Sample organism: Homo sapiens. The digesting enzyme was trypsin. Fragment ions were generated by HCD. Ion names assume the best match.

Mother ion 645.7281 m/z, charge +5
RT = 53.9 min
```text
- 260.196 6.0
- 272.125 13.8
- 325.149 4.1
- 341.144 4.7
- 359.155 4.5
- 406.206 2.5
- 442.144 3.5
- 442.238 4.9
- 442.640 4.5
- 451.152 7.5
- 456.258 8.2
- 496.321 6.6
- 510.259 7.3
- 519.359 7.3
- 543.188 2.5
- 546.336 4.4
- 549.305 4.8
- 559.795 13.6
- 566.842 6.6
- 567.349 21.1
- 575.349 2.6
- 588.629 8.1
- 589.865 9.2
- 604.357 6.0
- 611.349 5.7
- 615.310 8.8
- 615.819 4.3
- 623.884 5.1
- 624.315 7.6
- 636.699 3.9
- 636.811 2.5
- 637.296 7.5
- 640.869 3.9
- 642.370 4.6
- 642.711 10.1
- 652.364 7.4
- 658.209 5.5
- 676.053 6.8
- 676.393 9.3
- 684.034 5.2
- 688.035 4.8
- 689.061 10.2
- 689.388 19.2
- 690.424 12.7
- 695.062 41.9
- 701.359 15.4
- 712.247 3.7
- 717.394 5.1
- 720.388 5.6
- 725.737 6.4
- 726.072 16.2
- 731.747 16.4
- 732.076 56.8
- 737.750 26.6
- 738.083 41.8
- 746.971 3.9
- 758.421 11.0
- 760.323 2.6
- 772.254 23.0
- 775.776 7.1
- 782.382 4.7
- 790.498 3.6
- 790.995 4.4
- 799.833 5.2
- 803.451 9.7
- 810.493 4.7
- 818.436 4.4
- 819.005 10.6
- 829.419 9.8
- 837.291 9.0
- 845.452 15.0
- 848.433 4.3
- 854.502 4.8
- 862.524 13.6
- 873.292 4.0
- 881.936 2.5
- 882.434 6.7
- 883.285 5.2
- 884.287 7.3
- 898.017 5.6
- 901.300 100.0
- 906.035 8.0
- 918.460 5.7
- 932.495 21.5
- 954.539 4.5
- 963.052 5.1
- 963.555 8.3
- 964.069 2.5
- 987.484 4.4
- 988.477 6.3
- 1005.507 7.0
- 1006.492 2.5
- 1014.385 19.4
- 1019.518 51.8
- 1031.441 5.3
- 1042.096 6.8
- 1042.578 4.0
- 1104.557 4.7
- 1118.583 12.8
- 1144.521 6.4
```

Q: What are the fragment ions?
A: 260.196 y2 +IK | 519.359 y8^2 | 690.424 y12^2 | 746.971 y13^2 +L | 790.498 y14^2 +S | 819.005 y15^2 +G | 546.336 y15^3 | 862.524 y16^2 +S | 575.349 y16^3 | 906.035 y17^2 +S | 604.357 y17^3 | 963.052 y18^2 +N | 642.370 y18^3 | 676.053 y19^3 +T | 1042.096 y20^2 +G | 695.062 y20^3 | 737.750 y21^3 +Q | 442.144 b3 +[Acetyl]-M[Oxidation]DH | 543.188 b4 +T | 658.209 b5 +D | 772.254 b6 +N | 901.300 b7 +E | 451.152 b7^2 | 1014.385 b8 +L | 810.493 y15-17^2 | 954.539 y18-17^2 | 883.285 b7-18 | 884.287 b7-17 | 442.640 b7-17^2 | 676.393 y19^3 iso1 | 738.083 y21^3 iso1 | 790.995 y14^2 iso1 | 963.555 y18^2 iso1

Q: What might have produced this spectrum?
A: [Acetyl]-M[Oxidation]DHTDNELQGTNSSGSLGGLDVRRRIPIK
Confidence: 99%
Lower-ranked matches: -

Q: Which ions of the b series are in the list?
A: b3, b4, b5, b6, b7 and b8.